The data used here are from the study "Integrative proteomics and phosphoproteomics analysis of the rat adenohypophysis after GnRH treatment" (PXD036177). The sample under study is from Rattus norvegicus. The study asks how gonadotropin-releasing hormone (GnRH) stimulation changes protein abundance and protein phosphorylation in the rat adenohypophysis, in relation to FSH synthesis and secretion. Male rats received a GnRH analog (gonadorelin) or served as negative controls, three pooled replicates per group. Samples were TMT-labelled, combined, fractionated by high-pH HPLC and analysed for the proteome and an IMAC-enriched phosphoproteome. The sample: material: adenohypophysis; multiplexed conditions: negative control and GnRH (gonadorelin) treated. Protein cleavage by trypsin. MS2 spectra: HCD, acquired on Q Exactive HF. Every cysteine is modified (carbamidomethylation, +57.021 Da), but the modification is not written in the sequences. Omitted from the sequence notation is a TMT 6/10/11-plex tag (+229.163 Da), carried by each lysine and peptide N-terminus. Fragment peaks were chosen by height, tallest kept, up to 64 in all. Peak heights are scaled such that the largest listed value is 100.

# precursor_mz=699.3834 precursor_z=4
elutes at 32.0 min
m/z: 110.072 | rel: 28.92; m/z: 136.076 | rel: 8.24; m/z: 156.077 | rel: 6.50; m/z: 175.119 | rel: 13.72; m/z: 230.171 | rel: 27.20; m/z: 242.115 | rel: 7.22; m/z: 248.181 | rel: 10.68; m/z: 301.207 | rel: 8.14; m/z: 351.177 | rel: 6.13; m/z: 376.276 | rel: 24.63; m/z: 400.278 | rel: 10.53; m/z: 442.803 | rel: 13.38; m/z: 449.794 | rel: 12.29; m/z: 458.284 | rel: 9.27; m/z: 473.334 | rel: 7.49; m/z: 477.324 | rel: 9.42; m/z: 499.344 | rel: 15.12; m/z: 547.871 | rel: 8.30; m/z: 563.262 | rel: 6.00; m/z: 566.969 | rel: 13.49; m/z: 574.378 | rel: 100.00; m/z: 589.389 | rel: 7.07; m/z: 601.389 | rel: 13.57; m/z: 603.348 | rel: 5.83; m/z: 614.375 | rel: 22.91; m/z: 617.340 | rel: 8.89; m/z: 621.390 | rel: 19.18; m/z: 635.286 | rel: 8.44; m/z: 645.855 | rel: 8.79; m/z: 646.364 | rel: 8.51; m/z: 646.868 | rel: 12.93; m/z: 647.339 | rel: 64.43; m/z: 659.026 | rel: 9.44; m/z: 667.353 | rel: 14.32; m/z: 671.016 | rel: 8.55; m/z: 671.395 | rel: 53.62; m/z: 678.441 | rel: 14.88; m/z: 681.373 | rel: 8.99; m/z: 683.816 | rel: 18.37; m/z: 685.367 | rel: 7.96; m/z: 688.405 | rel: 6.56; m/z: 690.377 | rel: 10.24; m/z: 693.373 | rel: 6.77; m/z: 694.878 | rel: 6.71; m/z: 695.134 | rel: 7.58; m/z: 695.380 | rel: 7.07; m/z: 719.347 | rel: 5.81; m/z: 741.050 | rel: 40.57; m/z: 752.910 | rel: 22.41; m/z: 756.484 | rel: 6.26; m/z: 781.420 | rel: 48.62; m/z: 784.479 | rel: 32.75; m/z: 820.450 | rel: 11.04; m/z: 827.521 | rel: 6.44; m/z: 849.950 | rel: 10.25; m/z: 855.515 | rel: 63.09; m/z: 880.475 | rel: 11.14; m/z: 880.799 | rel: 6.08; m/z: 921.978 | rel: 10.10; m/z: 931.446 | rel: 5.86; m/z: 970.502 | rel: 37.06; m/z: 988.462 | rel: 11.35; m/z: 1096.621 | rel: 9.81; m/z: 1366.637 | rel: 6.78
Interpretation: AVVN[Deamidated]GLAPGSHGPDKDMDPTK
Confidence in the match: near certain
Molecular formula: C113[13C]12H203N28[15N]3O38S | Share of listed intensity explained: 72% | Bonds covered: 16 of 20 | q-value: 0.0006 | Observed mass: 2793.504 Da
Labelled peaks: 376.276 = y1+; 477.324 = y2+; 574.378 = y3+; 820.450 = y5+; 646.868 = y7++; 752.910 = y9++; 781.420 = y10++; 849.950 = y11++; 566.969 = y11+++; 921.978 = y13++; 970.502 = y14++; 647.339 = y14+++; 671.016 = y15+++; 301.207 = b1+; 400.278 = b2+; 499.344 = b3+; 614.375 = b4+; 671.395 = b5+; 784.479 = b6+; 855.515 = b7+; 1096.621 = b10+; 617.340 = b11++; 645.855 = b12++; 659.026 = b16+++; 741.050 = b18+++; 695.380 = y8-H2O++; 756.484 = a6+; 827.521 = a7+; 694.878 = parent-H2O++++; 242.115 = int(PGS); 931.446 = int(PDKDMD); 110.072 = imm(H); 230.171 = tag ion; 695.134 = parent-H2O++++ isotope